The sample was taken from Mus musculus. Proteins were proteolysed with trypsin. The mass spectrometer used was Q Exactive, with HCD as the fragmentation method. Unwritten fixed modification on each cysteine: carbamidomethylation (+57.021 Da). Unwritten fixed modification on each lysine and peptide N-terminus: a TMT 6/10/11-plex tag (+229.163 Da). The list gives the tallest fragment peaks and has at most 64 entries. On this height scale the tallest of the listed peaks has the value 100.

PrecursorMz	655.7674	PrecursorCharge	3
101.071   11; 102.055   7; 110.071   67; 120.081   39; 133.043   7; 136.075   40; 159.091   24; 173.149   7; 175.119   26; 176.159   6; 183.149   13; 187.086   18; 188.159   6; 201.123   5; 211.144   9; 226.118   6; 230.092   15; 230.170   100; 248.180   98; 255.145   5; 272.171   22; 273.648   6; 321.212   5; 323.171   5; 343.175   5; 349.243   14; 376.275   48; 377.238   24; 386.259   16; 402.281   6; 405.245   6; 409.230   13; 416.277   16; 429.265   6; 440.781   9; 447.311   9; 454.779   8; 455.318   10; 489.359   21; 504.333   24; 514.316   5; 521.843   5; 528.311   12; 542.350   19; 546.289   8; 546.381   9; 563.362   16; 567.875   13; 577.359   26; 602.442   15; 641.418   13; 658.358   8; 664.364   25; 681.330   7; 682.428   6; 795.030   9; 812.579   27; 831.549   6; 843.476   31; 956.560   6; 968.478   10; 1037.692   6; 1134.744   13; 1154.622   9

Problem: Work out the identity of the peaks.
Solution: 376.275 y(1) | 489.359 y(2) | 602.442 y(3) | 812.579 y(5) | 1037.692 y(7) | 1134.744 y(8) | 567.875 y(8)++ | 795.030 y(10)++ | 377.238 b(1) | 831.549 b(3) | 416.277 b(3)++ | 577.359 b(6)++ | 682.428 b(8)++ | 349.243 a(1) | 323.171 int(PPQ) | 101.071 Q immonium | 120.081 F immonium | 230.170 cleaved tag

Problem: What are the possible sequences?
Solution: FPKPPQPIILK - secure

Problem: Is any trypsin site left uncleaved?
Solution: Missed sites: 0.

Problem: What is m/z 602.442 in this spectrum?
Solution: m/z: 602.442 | Ion: y(3) | Description: the last 3 residues (ILK), charge 1+

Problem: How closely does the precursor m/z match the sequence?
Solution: m/z calculated: 655.7671. Resulting error: +0.4 ppm.